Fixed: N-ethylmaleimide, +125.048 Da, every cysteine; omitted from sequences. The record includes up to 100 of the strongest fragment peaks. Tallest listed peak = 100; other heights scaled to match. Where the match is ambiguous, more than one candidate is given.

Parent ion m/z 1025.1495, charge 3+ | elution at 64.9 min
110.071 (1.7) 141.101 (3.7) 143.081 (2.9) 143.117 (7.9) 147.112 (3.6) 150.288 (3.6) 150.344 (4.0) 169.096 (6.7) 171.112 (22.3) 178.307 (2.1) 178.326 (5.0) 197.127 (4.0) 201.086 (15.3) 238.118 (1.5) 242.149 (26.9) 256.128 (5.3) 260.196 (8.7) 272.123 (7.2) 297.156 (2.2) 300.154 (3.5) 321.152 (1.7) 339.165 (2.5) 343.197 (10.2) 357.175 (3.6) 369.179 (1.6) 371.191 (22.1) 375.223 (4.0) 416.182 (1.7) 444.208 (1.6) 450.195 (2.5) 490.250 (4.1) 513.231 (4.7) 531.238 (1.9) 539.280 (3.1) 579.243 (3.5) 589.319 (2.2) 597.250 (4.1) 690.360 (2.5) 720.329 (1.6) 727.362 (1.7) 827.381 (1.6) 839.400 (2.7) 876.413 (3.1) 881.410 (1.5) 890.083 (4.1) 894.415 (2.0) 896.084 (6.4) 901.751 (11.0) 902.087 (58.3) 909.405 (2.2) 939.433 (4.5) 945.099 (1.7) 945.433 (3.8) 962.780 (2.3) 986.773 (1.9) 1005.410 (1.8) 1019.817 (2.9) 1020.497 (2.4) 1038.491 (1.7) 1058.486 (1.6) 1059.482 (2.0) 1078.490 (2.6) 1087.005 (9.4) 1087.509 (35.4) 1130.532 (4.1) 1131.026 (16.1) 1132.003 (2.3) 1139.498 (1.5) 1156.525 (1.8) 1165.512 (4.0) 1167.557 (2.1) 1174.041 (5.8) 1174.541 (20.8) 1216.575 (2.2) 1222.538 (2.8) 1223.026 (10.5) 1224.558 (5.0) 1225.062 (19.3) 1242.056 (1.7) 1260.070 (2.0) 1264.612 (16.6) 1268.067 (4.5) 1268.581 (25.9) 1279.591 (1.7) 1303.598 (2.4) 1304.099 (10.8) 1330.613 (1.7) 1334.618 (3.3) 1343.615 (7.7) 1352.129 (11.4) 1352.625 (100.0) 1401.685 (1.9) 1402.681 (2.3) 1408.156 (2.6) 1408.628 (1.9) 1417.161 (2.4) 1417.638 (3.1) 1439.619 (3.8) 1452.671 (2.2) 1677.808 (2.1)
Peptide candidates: {"VAAEPASTSSPAQAESSTHPFSGWTVDDLK": 0.99}
Chemical formula: C133H201N35O49
Error: -1.5 ppm
Intensity explained: 34%
Bond coverage: 20 of 29
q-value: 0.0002
Precursor neutral mass: 3072.427 Da
Labelled peaks:
- imm(H), 110.071
- a2+, 143.117
- y1+, 147.112
- b2+, 171.112
- internal-PAS-H2O, 238.118
- b3+, 242.149
- internal-PAS, 256.128
- y2+, 260.196
- internal-AAE, 272.123
- internal-PAQ, 297.156
- a4+, 343.197
- internal-PAST, 357.175
- b4+, 371.191
- y3+, 375.223
- internal-PASTS, 444.208
- y4+, 490.250
- internal-PASTSS, 531.238
- b6+, 539.280
- y5+, 589.319
- y6+, 690.360
- b8+, 727.362
- y16-H2O++, 894.415
- b20-NH3++, 945.433
- y9+, 1020.497
- y19++, 1038.491
- y20-NH3++, 1078.490
- y20++, 1087.005
- y21++, 1130.532
- y22-NH3++, 1165.512
- y10+, 1167.557
- y22++, 1174.041
- y23++, 1224.558
- y11+, 1264.612
- y24++, 1268.067
- y25++, 1303.598
- y26-NH3++, 1343.615
- y26++, 1352.129
- y12+, 1401.685
- y12+ 13C, 1402.681
- y27-NH3++, 1408.156

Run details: Species listed for the study: Yarrowia lipolytica and Rhodotorula toruloides. Sample details: strain: IFO0880; material: cells; method: label-free data-dependent acquisition, Orbitrap Fusion Lumos. Protease for the digest: trypsin. Acquired with HCD fragmentation.